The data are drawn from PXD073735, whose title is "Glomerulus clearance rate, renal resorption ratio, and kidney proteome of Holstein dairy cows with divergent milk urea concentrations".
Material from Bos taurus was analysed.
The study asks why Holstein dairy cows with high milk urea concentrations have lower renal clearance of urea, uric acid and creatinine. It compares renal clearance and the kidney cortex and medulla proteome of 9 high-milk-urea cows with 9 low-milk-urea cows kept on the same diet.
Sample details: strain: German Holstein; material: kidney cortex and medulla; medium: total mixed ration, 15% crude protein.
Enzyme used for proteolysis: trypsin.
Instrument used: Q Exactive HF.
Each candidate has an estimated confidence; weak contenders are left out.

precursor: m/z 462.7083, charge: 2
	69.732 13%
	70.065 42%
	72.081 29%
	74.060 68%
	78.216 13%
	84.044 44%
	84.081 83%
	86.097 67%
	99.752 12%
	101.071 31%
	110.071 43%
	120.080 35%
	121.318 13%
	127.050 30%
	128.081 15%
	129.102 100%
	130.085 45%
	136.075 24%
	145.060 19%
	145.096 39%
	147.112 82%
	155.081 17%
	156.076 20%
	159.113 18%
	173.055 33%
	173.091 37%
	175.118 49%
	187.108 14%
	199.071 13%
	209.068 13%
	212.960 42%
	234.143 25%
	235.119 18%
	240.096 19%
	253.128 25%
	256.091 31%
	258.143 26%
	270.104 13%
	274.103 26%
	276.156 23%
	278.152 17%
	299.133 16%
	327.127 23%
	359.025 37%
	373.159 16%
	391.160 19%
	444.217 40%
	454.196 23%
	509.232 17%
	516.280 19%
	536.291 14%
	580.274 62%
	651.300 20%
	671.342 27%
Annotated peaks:
147.112,y1 +K
234.143,y2 +S
509.232,y4 +QM[Oxidation]
580.274,y5 +A
651.300,y6 +A
173.055,b2 +GD
274.103,b3 +T
129.102,y1-H2O
130.085,y1-NH3
256.091,b3-H2O
327.127,b4-H2O
145.060,a2
454.196,precursor-NH3^2
74.060,Imm-T
84.044,Imm-Q-NH3
84.081,Imm-K-NH3
101.071,Imm-Q
ID: GDTAAQM[Oxidation]SK 99%
Formula: C35H61N11O16S
Monoisotopic mass: 923.4018 Da
Precursor mass error: +0.2 ppm
Share of listed intensity explained: 44%
Cleavages seen: 6 of 8
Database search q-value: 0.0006
Protein: Leukocyte elastase inhibitor (SERPINB1, Q1JPB0)
Position in protein: 48-56
Protein's organism: Bos taurus
Measured neutral mass: 923.402 Da
Order not fixed by the main ion series: G1-D2, Q6-M7